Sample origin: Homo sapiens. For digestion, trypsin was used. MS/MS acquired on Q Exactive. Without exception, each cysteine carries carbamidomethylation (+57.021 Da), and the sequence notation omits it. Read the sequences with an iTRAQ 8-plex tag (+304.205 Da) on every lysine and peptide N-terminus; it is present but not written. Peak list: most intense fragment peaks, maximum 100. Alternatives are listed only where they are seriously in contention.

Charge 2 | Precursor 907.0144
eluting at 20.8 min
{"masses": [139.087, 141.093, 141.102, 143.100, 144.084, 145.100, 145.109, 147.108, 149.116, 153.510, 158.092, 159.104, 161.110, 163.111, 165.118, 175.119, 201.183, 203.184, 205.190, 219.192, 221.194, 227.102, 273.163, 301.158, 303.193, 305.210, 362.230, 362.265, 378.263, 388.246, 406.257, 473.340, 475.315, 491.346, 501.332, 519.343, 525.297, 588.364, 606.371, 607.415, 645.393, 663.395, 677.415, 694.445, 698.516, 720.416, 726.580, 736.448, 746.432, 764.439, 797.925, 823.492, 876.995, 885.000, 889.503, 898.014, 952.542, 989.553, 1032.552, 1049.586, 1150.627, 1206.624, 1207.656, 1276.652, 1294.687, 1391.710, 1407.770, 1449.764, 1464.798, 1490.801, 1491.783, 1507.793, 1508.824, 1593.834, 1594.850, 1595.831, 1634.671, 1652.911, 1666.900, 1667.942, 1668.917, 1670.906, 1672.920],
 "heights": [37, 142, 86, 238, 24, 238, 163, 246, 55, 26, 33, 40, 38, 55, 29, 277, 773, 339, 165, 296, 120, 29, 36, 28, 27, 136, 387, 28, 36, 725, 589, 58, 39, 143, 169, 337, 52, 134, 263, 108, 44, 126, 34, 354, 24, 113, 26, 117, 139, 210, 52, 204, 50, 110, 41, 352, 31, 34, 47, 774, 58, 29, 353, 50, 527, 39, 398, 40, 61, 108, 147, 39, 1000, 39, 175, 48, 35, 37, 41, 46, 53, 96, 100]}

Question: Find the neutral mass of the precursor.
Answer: Evaluating 2 × (m/z − 1.00728) gives 1812.014 Da.

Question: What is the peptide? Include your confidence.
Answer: TLSGTPEESKR [0.99]

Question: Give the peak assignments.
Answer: y(1)-NH3 at 158.092 | y(1) at 175.119 | int(PE) at 227.102 | tag ion at 305.210 | a(1) at 378.263 | b(1) at 406.257 | a(2) at 491.346 | b(2)-H2O at 501.332 | b(2) at 519.343 | y(6)++ at 525.297 | b(3)-H2O at 588.364 | b(3) at 606.371 | y(2) at 607.415 | b(4)-H2O at 645.393 | b(4) at 663.395 | y(3)-NH3 at 677.415 | y(3) at 694.445 | a(5) at 736.448 | b(5)-H2O at 746.432 | b(5) at 764.439 | y(4) at 823.492 | p-H2O++ at 898.014 | y(5) at 952.542 | y(6)-NH3 at 1032.552 | y(6) at 1049.586 | y(7) at 1150.627 | b(9) at 1206.624 | y(8) at 1207.656 | y(9) at 1294.687 | y(10) at 1407.770

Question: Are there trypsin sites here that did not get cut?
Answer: The missed-cleavage count is 1, with no cut after K10.

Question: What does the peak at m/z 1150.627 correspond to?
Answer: The identity of the m/z 1150.627 peak is y(7): the last 7 residues (TPEESKR), charge 1+.

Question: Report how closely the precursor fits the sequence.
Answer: The mass error is -3.3 ppm, as the calculated m/z is 907.0174.

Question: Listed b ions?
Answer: b1, b2, b3, b4, b5 and b9.